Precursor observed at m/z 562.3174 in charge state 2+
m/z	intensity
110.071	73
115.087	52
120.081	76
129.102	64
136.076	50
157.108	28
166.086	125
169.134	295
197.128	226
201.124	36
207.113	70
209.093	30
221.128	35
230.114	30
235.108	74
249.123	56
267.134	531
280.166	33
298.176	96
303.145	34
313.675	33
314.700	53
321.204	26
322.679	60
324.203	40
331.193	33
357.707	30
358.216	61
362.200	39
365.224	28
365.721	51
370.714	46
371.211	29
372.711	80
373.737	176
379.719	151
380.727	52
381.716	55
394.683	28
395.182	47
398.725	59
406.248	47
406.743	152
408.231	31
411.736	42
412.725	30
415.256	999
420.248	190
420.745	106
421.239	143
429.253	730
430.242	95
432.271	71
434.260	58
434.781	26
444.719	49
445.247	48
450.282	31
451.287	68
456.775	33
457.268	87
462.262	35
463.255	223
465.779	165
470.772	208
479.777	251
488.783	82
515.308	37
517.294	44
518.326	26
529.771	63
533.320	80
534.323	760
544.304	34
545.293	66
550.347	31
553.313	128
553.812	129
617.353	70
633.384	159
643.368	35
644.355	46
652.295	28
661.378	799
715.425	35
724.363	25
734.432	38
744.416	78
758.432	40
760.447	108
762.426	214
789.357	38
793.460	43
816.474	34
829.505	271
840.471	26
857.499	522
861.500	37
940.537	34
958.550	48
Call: RFKTQPVTF
How sure: 0.99
Not ruled out: none close
Mods: none | Intensity explained: 53% | Cleavages seen: 6 of 8 | Protein: Uncharacterized protein C11orf96 (C11orf96, Q7Z7L8) | Residues: 52-60 | Neutral mass: 1122.620 Da
Assigned peaks: b5+ (661.378) | b7++ (429.253) | y2+ (267.134) | b7+ (857.499) | int. PV-CO (169.134) | a7+ (829.505) | b8++ (479.777) | int. PV (197.128) | y4+ (463.255) | b8-H2O++ (470.772) | b7-H2O++ (420.248) | a5+ (633.384) | b6++ (379.719) | prec-H2O++ iso1 (553.812) | prec-H2O++ (553.313) | y1+ (166.086) | b7-NH3++ (420.745) | int. PVT (298.176) | b4+ (533.320) | imm. F (120.081) | b3+ (432.271) | b5-NH3++ (322.679) | y2-H2O+ (249.123) | b8+ (958.550) | y4-H2O+ (445.247) | b5-NH3+ (644.355) | b6-H2O++ (370.714) | b6+ (758.432) | b4-H2O+ (515.308) | int. VT (201.124) | b5-H2O+ (643.368) | b8-H2O+ (940.537) | b5++ (331.193) | int. PVT-H2O (280.166) | int. TQ (230.114) | b7-NH3+ (840.471)

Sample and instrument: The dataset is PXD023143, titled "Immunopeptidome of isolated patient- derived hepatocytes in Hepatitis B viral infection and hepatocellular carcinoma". Sample species: Homo sapiens. Recorded for this sample: extract: HLA-I bound peptides (immunoprecipitation). The peptides under study were measured in the absence of a protease digestion step. Acquisition: HCD on Orbitrap Fusion Lumos.